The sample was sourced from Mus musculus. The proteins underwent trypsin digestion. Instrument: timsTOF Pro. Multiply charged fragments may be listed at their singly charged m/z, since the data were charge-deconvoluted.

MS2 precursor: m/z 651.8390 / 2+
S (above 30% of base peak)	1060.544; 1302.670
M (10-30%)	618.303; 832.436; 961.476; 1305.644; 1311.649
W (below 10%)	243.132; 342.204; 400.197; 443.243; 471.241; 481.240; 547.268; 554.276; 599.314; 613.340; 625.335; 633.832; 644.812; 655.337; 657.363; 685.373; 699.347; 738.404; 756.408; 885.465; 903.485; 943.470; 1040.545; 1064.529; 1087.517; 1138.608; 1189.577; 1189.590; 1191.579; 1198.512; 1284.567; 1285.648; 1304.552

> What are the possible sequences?
LEVEK(+86.04)AFHPF
Assignment confidence: 0.90
Competing matches: none in contention

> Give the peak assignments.
243.132 b2 | 342.204 b3 | 400.197 y3 | 443.243 b7-H2O++ | 471.241 b4 | 481.240 y7++ | 547.268 y4 | 618.303 y5 | 685.373 b5 | 738.404 b6-H2O | 756.408 b6 | 832.436 y6 | 885.465 b7-H2O | 903.485 b7 | 943.470 y7-H2O | 961.476 y7 | 1040.545 b8 | 1060.544 y8 | 1189.590 y9 | 1302.670 p